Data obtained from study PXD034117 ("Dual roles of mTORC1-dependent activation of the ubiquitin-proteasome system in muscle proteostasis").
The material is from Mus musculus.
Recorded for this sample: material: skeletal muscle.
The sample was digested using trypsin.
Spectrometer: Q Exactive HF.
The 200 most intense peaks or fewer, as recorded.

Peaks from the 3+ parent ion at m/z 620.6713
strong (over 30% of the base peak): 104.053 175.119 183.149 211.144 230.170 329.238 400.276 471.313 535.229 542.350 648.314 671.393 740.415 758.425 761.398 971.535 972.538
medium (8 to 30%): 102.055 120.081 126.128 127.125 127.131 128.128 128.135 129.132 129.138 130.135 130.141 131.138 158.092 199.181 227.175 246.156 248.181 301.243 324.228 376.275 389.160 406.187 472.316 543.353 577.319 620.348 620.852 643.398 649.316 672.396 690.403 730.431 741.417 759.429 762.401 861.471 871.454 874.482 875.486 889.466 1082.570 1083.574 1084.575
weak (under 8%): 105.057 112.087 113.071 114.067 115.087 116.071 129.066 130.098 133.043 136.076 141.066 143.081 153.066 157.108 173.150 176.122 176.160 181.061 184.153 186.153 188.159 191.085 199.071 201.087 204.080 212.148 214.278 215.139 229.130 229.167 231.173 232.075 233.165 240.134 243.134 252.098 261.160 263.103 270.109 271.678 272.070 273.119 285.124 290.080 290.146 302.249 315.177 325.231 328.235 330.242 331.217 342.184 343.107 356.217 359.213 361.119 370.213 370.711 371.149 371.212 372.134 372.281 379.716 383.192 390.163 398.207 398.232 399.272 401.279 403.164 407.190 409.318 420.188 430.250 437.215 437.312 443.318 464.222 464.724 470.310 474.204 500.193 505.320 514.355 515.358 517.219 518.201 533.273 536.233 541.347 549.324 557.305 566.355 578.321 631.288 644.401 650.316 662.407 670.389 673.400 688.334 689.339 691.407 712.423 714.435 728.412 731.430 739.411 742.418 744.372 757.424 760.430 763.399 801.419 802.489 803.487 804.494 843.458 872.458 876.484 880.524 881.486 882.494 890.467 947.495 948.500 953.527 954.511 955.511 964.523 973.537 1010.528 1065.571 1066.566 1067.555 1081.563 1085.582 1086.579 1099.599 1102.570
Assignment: (tmt)-VAAAESMPLLLEC(cam)AR
Certainty: secure, 99%
Theoretical neutral mass: 1858.9848 Da
Protein match: Importin-5 (Ipo5, Q8BKC5)
Residues: 721-735
Observed mass: 1858.992 Da
Order taken from the database: none
What each peak is: 671.393: b5, 758.425: b6, 971.535: y8, 471.313: b3, 542.350: b4, 761.398: y6, 183.149: int. PL-CO, 740.415: b6-H2O, 648.314: y5, 175.119: y1, 104.053: imm M, 211.144: int. PL, 230.170: tag ion, 400.276: b2, 329.238: b1, 535.229: y4, 972.538: y8 isotope, 874.482: y7, 127.125: reporter ion, 406.187: y3, 128.135: reporter ion, 672.396: b5 isotope, 759.429: b6 isotope, 324.228: int. PLL, 129.132: reporter ion, 129.138: reporter ion, 889.466: b7, 762.401: y6 isotope, 131.138: reporter ion, 643.398: a5, 730.431: a6, 102.055: imm E, 389.160: y3-NH3, 741.417: b6-H2O isotope, 301.243: a1, 130.141: reporter ion, 871.454: b7-H2O, 128.128: reporter ion, 130.135: reporter ion, 127.131: reporter ion, 543.353: b4 isotope, 649.316: y5 isotope, 158.092: y1-NH3, 472.316: b3 isotope, 126.128: reporter ion, 199.181: int. LL-CO, 227.175: int. LL, 875.486: y7 isotope, 246.156: y2, 861.471: a7, 112.087: imm R-NH3, 229.130: y2-NH3, 973.537: y8 2nd isotope, 232.075: int. C(cam)A, 514.355: a4, 133.043: imm C(cam), 443.318: a3, 403.164: int. LEC(cam), 890.467: b7 isotope, 201.087: int. AE, 204.080: int. C(cam)A-CO, 184.153: int. PL-CO isotope, 243.134: int. LE, 518.201: y4-NH3, 631.288: y5-NH3, 290.080: int. EC(cam), 536.233: y4 isotope, 872.458: b7-H2O isotope, 954.511: y8-NH3, 731.430: a6 isotope, 372.281: a2, 143.081: int. AA, 272.070: int. EC(cam)-H2O, 644.401: a5 isotope, 115.087: int. AA-CO, 401.279: b2 isotope, 650.316: y5 2nd isotope, 437.312: int. PLLL, 212.148: int. PL isotope, 517.219: y4-H2O, 343.107: int. EC(cam)A-H2O, 231.173: tag ion isotope, 330.242: b1 isotope, 763.399: y6 2nd isotope, 744.372: y6-NH3, 876.484: y7 2nd isotope, 566.355: int. PLLLE, 760.430: b6 2nd isotope, 215.139: int. LE-CO, 325.231: int. PLL isotope, 356.217: int. LLE, 407.190: y3 isotope, 673.400: b5 2nd isotope, 1099.599: b9, 342.184: int. MPL, 742.418: b6-H2O 2nd isotope, 390.163: y3-NH3 isotope, 955.511: y8-NH3 isotope, 157.108: y1-H2O, 176.122: y1 isotope, 474.204: int. LEC(cam)A, 953.527: y8-H2O, 361.119: int. EC(cam)A, 105.057: imm M isotope, 302.249: a1 isotope, 1102.570: y9, 515.358: a4 isotope
Another precursor seems to contribute: (tmt)-EAFLLFDR (2+), giving 290.146: y2, 430.250: b2, 437.215: y3, 577.319: b3, 690.403: b4, 803.487: b5, 881.486: y7